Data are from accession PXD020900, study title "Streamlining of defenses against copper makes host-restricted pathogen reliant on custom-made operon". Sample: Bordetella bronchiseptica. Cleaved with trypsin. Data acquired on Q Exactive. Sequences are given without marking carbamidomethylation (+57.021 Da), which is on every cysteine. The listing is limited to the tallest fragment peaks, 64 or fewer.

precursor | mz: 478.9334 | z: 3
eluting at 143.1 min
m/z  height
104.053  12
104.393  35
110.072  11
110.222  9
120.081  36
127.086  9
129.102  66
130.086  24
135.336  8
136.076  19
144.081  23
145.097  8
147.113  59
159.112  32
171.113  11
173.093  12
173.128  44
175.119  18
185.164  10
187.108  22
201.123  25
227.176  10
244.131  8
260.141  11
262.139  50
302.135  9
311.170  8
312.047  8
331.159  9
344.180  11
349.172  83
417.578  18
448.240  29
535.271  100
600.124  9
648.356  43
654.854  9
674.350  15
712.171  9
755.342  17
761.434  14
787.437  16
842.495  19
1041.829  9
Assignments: {"y1+ +K": 147.113, "y2+ +D": 262.139, "y3+ +S": 349.172, "y4+ +V": 448.240, "y5+ +S": 535.271, "y6+ +L": 648.356, "y7+ +L": 761.434, "b2+ +MK": 260.141, "b6+": 674.350, "b7+ +L": 787.437, "y1-H2O+": 129.102, "y1-NH3+": 130.086, "y2-H2O+": 244.131, "y3-H2O+": 331.159, "int TA-CO": 145.097, "int SV-CO": 159.112, "int TA": 173.093, "int LS-CO": 173.128, "int SV": 187.108, "int LS": 201.123, "int LL": 227.176, "int ETA": 302.135, "int IET": 344.180, "imm M": 104.053}
Match: MKIETALLSVSDK (0.99)
Modified residues: none
Elemental formula: C62H111N15O21S
Calculated mass: 1433.7800 Da
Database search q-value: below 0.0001
Precursor neutral mass: 1433.778 Da